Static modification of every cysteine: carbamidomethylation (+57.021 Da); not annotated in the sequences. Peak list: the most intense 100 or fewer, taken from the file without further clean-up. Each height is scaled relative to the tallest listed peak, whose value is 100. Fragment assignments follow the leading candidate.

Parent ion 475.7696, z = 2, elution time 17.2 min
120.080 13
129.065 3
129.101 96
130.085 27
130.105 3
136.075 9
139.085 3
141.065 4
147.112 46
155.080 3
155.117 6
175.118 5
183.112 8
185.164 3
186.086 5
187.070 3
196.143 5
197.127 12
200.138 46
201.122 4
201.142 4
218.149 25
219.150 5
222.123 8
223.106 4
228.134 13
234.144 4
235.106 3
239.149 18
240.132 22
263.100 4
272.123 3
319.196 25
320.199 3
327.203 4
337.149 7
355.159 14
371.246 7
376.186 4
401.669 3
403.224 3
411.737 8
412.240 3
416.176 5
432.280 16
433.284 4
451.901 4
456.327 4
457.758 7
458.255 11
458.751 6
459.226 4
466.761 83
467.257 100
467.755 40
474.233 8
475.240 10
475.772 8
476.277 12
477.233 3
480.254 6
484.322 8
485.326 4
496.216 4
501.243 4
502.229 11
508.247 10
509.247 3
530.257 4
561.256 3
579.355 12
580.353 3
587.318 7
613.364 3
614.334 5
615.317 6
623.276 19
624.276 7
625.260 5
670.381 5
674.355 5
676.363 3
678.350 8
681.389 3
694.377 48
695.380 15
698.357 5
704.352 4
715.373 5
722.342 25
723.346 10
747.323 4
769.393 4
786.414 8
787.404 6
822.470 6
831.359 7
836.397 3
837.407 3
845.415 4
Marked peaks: y(1) +K 147.112 | y(2) +A 218.149 | y(3) +T 319.196 | y(4) +L 432.280 | y(6) +DF 694.377 | y(7) +K 822.470 | y(7) 2+ 411.737 | y(1)-H2O 129.101 | y(1)-NH3 130.085 | y(2)-H2O 200.138 | y(2)-NH3 201.122 | y(6)-H2O 676.363 | y(7)-NH3 2+ 403.224 | b(2)-H2O 239.149 | b(2)-NH3 240.132 | b(3)-NH3 355.159 | b(4)-H2O 501.243 | b(4)-NH3 502.229 | b(5)-NH3 615.317 | b(6)-H2O 715.373 | b(7)-H2O 786.414 | prec-H2O 2+ 466.761 | prec-NH3 2+ 467.257 | int. DF-CO 235.106 | int. DF 263.100 | int. DFL 376.186 | int. DFLT 477.233 | imm(F) 120.080 | y(1)-H2O M+1 130.105 | y(2)-H2O M+1 201.142 | y(2) M+1 219.150 | y(3) M+1 320.199 | y(7) 2+ M+1 412.240 | y(4) M+1 433.284 | prec-NH3 2+ M+1 467.755 | y(6) M+1 695.380
Candidates:
1. QKDFLTAK, 0.99
Mods: none
Chemical formula: C43H71N11O13
Precursor error: +1.4 ppm
Share of listed intensity explained: 65%
Protein: 26S proteasome non-ATPase regulatory subunit 13 (rpn-9, Q22253)
Location: 273-280
Measured neutral mass: 949.525 Da
Order not shown by the fragments: D3-F4

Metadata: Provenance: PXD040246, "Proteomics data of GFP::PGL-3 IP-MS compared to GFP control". This sample is of Caenorhabditis elegans origin. Sample details: material: embryos; treatment: heat stress (26 °C); extract: GFP-Trap immunoprecipitation. The enzyme used for digestion was trypsin. Mass spectrometer Orbitrap Exploris 480, fragmentation HCD.